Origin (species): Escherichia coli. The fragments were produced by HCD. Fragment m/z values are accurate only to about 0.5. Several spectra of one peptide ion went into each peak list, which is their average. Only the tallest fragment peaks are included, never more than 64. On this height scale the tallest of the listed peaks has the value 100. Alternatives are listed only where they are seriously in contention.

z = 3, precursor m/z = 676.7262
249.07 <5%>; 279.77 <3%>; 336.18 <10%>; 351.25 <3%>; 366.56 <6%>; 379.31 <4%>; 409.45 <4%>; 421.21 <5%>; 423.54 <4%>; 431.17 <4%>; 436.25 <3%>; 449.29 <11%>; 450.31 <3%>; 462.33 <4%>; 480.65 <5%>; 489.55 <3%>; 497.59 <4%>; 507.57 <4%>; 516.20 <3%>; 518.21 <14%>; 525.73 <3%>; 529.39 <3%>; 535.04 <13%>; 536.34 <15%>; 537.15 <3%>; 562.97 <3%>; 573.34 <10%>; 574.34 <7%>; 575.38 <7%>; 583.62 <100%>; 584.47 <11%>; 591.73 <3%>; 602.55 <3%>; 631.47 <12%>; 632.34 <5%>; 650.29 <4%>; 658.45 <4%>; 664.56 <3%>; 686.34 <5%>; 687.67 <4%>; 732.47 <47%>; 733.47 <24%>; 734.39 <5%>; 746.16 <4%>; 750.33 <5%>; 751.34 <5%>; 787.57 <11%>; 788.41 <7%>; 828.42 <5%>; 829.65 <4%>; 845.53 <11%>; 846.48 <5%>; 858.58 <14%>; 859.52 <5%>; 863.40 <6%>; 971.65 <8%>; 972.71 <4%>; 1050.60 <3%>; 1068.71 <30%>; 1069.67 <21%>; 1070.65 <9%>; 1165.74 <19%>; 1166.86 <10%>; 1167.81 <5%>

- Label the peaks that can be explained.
  y4 (573.34), y6 +TI (787.57), y7 +A (858.58), y8 +L (971.65), y9 +P (1068.71), y9^2 (535.04), y10 +P (1165.74), y10^2 (583.62), b2 +Q(-17.03)H (249.07), b3 +S (336.18), b4 +L (449.29), b5 +S (536.34), b7 +LT (750.33), b10^2 +LPP (529.39), b5-H2O (518.21), b7-H2O (732.47), b8-H2O (845.53), b4 iso1 (450.31), b5 iso1 (537.15), b7-H2O iso1 (733.47), y6 iso1 (788.41), y7 iso1 (859.52), y8 iso1 (972.71), y9 iso1 (1069.67), y10 iso1 (1166.86)

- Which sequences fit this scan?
  Q(-17.03)HSLSLTLPPLATIWLVR
Estimated probability: 99%
Could also be: none close

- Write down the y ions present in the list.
  y4, y6, y7, y8, y9 and y10.

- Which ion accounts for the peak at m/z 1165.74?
  m/z 1165.74 corresponds to y10, i.e. the last 10 residues (PPLATIWLVR), charge 1+.

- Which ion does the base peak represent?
  The ion y10^2 accounts for m/z 583.62: the last 10 residues (PPLATIWLVR), charge 2+.